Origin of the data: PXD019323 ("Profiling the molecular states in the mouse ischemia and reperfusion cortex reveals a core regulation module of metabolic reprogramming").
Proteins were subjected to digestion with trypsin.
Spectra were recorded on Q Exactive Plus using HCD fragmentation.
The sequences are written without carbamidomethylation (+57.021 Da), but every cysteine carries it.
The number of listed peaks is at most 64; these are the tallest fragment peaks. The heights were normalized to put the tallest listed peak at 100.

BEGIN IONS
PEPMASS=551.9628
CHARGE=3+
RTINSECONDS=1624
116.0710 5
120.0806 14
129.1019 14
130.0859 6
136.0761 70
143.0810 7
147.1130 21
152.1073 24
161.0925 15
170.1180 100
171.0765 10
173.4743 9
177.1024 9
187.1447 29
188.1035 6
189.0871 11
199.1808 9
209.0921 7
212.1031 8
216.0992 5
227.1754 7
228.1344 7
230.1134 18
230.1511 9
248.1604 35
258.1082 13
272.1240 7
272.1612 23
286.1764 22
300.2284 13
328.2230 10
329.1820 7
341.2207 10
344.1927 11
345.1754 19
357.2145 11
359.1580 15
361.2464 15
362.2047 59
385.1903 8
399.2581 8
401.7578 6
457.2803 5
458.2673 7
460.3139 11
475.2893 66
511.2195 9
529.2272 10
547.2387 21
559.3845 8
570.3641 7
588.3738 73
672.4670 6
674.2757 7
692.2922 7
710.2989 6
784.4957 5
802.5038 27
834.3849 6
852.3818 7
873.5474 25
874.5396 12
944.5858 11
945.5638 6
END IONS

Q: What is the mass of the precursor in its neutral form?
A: The m/z less the proton mass (1.00728), all multiplied by 3, is 1652.867 Da.

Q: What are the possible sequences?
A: TSTQEYAAK[+86.0368]IINTK
Reliability: 90%

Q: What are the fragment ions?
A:
  147.1130 y1
  248.1604 y2
  362.2047 y3
  475.2893 y4
  588.3738 y5
  802.5038 y6
  401.7578 y6²⁺
  873.5474 y7
  944.5858 y8
  189.0871 b2
  547.2387 b5
  710.2989 b6
  852.3818 b8
  129.1019 y1-H2O
  130.0859 y1-NH3
  230.1511 y2-H2O
  116.0710 y2-NH3²⁺
  344.1927 y3-H2O
  345.1754 y3-NH3
  457.2803 y4-H2O
  458.2673 y4-NH3
  570.3641 y5-H2O
  286.1764 y5-NH3²⁺
  784.4957 y6-H2O
  171.0765 b2-H2O
  272.1240 b3-H2O
  529.2272 b5-H2O
  692.2922 b6-H2O
  161.0925 a2
  143.0810 int. AA
  188.1035 int. NT-CO
  199.1808 int. II-CO
  212.1031 int. TQ-H2O
  216.0992 int. NT
  227.1754 int. II
  228.1344 int. IN
  230.1134 int. TQ
  258.1082 int. QE
  300.2284 int. K[+86.0368]I-CO
  328.2230 int. K[+86.0368]I
  329.1820 int. INT
  341.2207 int. IIN
  357.2145 int. AAK[+86.0368]
  359.1580 int. TQE
  136.0761 imm Y

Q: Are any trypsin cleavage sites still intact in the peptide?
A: No.